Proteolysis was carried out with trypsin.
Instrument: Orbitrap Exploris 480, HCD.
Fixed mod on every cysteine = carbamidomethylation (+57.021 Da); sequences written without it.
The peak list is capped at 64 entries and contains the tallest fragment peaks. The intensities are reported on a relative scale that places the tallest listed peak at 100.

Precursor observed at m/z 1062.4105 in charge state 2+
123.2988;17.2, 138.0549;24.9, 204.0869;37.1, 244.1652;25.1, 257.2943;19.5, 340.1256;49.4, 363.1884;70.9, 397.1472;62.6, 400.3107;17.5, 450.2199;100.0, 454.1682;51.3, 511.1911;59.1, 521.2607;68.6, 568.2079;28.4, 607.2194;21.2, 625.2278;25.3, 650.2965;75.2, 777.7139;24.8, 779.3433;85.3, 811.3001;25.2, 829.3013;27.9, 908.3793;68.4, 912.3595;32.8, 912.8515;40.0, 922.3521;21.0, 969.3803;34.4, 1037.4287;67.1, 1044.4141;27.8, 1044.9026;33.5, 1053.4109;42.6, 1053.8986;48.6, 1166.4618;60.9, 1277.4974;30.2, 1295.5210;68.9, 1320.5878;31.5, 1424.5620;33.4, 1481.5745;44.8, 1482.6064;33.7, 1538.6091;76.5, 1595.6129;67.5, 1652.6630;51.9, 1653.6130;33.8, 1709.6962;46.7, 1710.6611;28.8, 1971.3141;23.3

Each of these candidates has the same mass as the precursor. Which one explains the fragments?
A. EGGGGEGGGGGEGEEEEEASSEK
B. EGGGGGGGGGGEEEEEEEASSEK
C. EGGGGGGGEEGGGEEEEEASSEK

B, peptide EGGGGGGGGGGEEEEEEEASSEK.

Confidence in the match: 99%
Fragment ions:
340.1256 → b5-H2O
363.1884 → y3
397.1472 → b6-H2O
450.2199 → y4
454.1682 → b7-H2O
511.1911 → b8-H2O
521.2607 → y5
568.2079 → b9-H2O
625.2278 → b10-H2O
650.2965 → y6
779.3433 → y7
811.3001 → b12-H2O
829.3013 → b12
908.3793 → y8
912.3595 → y19²⁺
969.3803 → y21²⁺
1037.4287 → y9
1053.4109 → precursor-H2O²⁺
1053.8986 → precursor-NH3²⁺
1166.4618 → y10
1277.4974 → y11-H2O
1295.5210 → y11
1424.5620 → y12
1481.5745 → y13
1538.6091 → y14
1595.6129 → y15
1652.6630 → y16
1709.6962 → y17